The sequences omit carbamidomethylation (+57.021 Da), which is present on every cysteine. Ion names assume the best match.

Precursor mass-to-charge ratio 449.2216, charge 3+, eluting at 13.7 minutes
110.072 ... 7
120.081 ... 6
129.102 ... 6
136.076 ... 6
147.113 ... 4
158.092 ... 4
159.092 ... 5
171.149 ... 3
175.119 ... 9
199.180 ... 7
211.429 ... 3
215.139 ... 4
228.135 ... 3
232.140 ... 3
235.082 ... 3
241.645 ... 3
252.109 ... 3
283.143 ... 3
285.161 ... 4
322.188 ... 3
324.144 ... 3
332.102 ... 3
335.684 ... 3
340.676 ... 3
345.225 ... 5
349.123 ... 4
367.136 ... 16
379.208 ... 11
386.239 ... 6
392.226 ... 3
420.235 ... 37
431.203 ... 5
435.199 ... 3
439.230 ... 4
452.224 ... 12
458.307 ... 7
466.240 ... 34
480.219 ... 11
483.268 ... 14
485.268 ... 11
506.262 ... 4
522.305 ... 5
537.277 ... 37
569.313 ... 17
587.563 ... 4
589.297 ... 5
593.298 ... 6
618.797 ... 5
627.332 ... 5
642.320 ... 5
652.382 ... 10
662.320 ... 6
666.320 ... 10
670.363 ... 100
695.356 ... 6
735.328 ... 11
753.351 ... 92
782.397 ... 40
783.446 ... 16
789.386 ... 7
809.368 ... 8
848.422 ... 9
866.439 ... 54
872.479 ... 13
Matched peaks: 175.119 is y1 +R; 322.188 is y2 +F; 379.208 is y3 +G; 466.240 is y4 +S; 537.277 is y5 +A; 666.320 is y6 +E; 753.351 is y7 +S; 866.439 is y8 +I; 480.219 is b4; 593.298 is b5 +I; 340.676 is b6^2+ +S; 809.368 is b7 +E; 158.092 is y1-17; 848.422 is y8-18; 662.320 is b6-18; 452.224 is a4; 252.109 is int NH; 367.136 is int DNH; 110.072 is immonium H; 120.081 is immonium F
Possible peptides: {"LDNHISEASGFR": "confident, 99%"}
Precursor mass error: +0.6 ppm; Share of listed intensity explained: 45%; Bond coverage: 8 of 11; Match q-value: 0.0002; Protein: MI domain-containing protein (PPAR00522_LOCUS18291, A0A7S0VHJ9); Protein positions: 35-46; Neutral mass: 1344.643 Da; Order not fixed by the main ion series: L1-H4

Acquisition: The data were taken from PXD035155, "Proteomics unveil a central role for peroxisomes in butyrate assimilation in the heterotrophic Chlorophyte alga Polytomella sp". The sample comes from Polytomella sp. SAG 198.80. Recorded for this sample: strain: SAG 198.80; material: cells; medium: HBP medium with butyrate (1 gC/L); time: exponential growth phase. The protease used was trypsin. The peptides were measured on Q Exactive HF.